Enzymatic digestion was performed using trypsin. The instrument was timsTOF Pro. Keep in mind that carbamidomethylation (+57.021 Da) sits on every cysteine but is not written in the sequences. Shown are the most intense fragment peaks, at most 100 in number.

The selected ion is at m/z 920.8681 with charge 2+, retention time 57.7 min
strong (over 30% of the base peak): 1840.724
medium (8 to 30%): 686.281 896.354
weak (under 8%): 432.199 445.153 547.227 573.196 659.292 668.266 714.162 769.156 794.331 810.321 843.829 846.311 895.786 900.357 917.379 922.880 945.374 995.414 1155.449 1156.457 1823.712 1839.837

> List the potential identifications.
GPCEELCVSDFDCPR (confidence 0.99)

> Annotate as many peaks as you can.
y_3 432.199, y_4 547.227, y_7 896.354, y_8 995.414, y_9 1155.449, y_13^2+ 843.829, b_5 573.196, b_6 686.281, b_7 846.311, b_8 945.374, b_6-H2O 668.266, a_8 917.379, prec 1840.724

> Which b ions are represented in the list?
b5, b6, b7 and b8.

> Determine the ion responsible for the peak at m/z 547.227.
That peak, m/z 547.227, is y_4: the last 4 residues (DCPR), charge 1+.

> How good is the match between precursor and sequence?
The calculated m/z equals 920.8686; accordingly, the error equals -0.5 ppm.